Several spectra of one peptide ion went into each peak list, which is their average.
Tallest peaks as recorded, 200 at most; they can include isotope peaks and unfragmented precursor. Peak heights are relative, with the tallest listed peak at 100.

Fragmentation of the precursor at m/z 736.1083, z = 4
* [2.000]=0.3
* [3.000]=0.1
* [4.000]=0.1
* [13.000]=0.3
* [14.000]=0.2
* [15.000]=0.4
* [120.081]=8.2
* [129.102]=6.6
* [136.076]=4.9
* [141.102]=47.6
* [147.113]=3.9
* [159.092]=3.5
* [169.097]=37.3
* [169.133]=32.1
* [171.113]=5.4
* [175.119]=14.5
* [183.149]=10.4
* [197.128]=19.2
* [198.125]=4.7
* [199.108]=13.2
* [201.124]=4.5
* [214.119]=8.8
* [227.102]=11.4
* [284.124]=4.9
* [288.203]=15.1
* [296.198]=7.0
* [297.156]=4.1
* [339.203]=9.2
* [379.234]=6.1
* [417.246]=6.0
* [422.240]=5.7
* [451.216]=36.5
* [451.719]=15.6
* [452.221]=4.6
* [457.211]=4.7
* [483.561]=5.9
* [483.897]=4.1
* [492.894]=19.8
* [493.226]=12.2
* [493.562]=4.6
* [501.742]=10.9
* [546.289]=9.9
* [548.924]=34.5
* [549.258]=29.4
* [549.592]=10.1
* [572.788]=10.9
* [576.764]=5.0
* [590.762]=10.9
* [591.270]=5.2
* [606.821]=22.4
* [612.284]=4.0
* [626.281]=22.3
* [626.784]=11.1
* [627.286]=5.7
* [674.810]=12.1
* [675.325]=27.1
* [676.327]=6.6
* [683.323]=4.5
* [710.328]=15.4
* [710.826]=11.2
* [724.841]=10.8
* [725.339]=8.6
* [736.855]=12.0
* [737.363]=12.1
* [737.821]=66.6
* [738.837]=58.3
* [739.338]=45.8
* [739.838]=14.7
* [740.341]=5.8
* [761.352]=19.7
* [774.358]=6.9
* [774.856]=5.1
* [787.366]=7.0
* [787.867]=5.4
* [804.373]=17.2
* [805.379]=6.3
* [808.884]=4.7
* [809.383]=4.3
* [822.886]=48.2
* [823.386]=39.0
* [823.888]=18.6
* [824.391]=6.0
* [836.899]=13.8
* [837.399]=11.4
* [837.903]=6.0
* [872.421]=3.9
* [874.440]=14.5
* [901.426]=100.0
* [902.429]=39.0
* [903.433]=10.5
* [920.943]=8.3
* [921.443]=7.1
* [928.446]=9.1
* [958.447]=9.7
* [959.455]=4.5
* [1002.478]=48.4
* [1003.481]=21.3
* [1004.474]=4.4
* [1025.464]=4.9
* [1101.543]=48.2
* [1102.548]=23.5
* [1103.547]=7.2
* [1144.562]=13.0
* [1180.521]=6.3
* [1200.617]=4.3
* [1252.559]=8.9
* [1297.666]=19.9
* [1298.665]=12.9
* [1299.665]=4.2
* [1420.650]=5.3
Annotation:
  136.076 imm. Y
  141.102 a2
  159.092 imm. W
  169.097 b2
  169.133 int PV-CO
  171.113 int TP-CO
  175.119 y1
  197.128 int PV
  199.108 int TP
  201.124 int VT
  227.102 int PE
  284.124 int PEG
  288.203 y2
  296.198 int PVV
  297.156 int APQ
  417.246 y3
  422.240 int PQPV
  451.216 y7²⁺
  451.719 y7²⁺ iso1
  452.221 y7²⁺ iso2
  501.742 y8²⁺
  546.289 y4
  548.924 b15³⁺
  549.258 b15³⁺ iso1
  549.592 b15³⁺ iso2
  674.810 b12²⁺
  675.325 y5
  676.327 y5 iso1
  710.328 b13²⁺
  710.826 b13²⁺ iso1
  804.373 y6
  805.379 y6 iso1
  822.886 b15²⁺
  823.386 b15²⁺ iso1
  823.888 b15²⁺ iso2
  824.391 b15²⁺ iso3
  901.426 y7
  902.429 y7 iso1
  903.433 y7 iso2
  920.943 b17²⁺
  921.443 b17²⁺ iso1
  1002.478 y8
  1003.481 y8 iso1
  1004.474 y8 iso2
  1101.543 y9
  1102.548 y9 iso1
  1103.547 y9 iso2
  1200.617 y10
  1297.666 y11
  1298.665 y11 iso1
  1299.665 y11 iso2
Call: PAPEGATTHWYHAPQPVVTPEEEELR (very high, 99%)
Mods: none | Formula: C132H193N35O42 | Share of listed intensity explained: 61% | Bonds covered: 14 of 25 | Order not shown by the fragments: P1-A2, P3-H12, P14-Q15

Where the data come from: Sample origin: Escherichia coli. The fragmentation method was HCD.